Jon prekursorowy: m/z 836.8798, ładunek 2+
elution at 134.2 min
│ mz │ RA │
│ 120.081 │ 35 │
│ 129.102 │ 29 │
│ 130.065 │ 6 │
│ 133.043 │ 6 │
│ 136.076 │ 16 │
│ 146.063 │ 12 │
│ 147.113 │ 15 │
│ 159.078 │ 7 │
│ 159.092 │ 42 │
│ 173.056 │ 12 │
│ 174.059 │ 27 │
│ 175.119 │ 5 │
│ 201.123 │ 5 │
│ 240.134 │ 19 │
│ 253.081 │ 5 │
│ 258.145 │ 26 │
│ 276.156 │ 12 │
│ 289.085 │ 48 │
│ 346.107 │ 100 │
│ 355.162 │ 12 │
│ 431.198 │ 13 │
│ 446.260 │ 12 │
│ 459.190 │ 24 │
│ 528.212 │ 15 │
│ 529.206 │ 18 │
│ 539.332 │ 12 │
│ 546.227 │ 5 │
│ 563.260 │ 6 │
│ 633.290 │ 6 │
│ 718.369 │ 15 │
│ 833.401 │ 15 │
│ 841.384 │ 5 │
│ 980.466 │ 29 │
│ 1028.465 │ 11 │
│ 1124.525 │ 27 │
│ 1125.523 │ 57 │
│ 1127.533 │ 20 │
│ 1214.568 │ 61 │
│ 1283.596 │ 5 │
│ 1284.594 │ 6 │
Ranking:
1. (+42.01)-MDGISFFDSNAAVEK: 0.99
PTMs: acetylation on the N-terminus
Elemental formula: C73H109N17O26S
Calculated mass: 1671.7450 Da
Precursor mass error: +0.0 ppm
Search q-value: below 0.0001
Residues whose order the peaks leave open: S9-A11, A12-V13
Peak labels:
* 346.107 = b3
* 1214.568 = y11
* 289.085 = b2
* 120.081 = Imm-F
* 980.466 = y9
* 129.102 = y1-H2O
* 174.059 = b1
* 258.145 = y2-H2O
* 459.190 = b4
* 1127.533 = y10
* 528.212 = b5-H2O
* 833.401 = y8
* 718.369 = y7
* 147.113 = y1
* 431.198 = a4
* 276.156 = y2
* 146.063 = a1
* 173.056 = internal DG
* 446.260 = y4
* 546.227 = b5
* 201.123 = internal IS

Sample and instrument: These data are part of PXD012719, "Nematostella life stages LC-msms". This sample is of Nematostella vectensis origin. Digestion: trypsin. How were the spectra acquired? On Q Exactive, using HCD.